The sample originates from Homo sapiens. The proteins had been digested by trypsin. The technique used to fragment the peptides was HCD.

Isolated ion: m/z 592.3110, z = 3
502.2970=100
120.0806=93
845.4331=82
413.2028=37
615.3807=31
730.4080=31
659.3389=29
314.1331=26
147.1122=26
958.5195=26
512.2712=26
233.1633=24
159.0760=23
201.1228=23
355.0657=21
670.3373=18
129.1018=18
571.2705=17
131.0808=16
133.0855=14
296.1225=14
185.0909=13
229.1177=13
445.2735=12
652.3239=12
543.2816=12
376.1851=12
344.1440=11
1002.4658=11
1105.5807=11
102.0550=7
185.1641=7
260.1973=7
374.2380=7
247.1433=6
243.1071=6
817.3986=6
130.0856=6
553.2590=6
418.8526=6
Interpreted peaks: {"y1": 147.1122, "y2": 260.1973, "y3": 374.2380, "y4": 445.2735, "y5": 502.2970, "y6": 615.3807, "y7": 730.4080, "y8": 845.4331, "y9": 958.5195, "y10": 1105.5807, "b2": 159.0760, "b6": 571.2705, "b7": 670.3373, "b8": 817.3986, "y1-H2O": 129.1018, "y1-NH3": 130.0856, "b6-H2O": 553.2590, "b7-H2O": 652.3239, "a2": 131.0808, "int(SP)": 185.0909, "int(EV-CO)": 201.1228, "int(EV)": 229.1177, "int(GAN)": 243.1071, "int(VF)": 247.1433, "int(PSE-H2O)": 296.1225, "int(PSE)": 314.1331, "int(LDD)": 344.1440, "int(FLD)": 376.1851, "int(PSEV)": 413.2028, "int(PSEVV)": 512.2712, "int(PSEVVF)": 659.3389, "imm. E": 102.0550, "imm. F": 120.0806}
Likeliest peptide: ASPSEVVFLDDIGANLK 0.99
Cleavages seen: 12 of 16 | Neutral mass: 1773.911 Da | Order not fixed by the main ion series: A1-S2, P3-V6